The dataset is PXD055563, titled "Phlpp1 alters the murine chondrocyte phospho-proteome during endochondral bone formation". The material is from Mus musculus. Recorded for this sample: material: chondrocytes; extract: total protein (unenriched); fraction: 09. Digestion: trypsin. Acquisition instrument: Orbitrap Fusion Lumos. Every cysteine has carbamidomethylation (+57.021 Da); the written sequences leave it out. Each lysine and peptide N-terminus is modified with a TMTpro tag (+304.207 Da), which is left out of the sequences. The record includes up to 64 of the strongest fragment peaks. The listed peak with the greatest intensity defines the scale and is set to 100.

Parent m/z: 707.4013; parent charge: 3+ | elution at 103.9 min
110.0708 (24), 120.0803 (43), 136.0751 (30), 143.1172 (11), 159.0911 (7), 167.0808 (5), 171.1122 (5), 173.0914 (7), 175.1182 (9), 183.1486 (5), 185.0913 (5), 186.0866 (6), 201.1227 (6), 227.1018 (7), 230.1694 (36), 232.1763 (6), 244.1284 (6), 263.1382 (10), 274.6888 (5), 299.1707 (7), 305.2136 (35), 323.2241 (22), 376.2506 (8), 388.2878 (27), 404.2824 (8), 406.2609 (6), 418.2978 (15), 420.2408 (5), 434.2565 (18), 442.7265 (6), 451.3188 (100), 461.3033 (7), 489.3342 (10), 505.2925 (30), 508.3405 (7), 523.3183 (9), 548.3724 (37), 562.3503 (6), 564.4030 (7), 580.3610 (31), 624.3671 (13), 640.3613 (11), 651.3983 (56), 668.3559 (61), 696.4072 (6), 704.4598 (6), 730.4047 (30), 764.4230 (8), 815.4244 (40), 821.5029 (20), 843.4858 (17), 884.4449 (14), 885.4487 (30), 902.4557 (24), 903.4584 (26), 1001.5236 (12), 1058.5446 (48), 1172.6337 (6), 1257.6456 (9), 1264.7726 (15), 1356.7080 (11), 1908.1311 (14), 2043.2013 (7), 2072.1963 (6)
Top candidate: EAYFSVGLQGIAEK
Match probability: 99%
Modified residues: only the fixed ones; Molecular formula: C85[13C]14H156N18[15N]4O28; Monoisotopic mass: 2119.1811 Da; Matched intensity: 59%; Backbone bonds with an ion: 12 of 13; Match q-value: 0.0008; Species: Mus musculus; Measured neutral mass: 2119.182 Da
Annotated peaks:
y1 451.3188
y2 580.3610
y3 651.3983
y5 821.5029
b1 434.2565
b2 505.2925
b3 668.3559
b4 815.4244
b5 902.4557
b6 1001.5236
b7 1058.5446
b10 1356.7080
y2-18 562.3503
y7-17^2 523.3183
b5-18 884.4449
a1 406.2609
a3 640.3613
internal GL-28 143.1172
internal GL 171.1122
internal QG 186.0866
internal SVG 244.1284
internal GLQ 299.1707
imm. F 120.0803
imm. Y 136.0751
tag ion 305.2136
b5 iso1 903.4584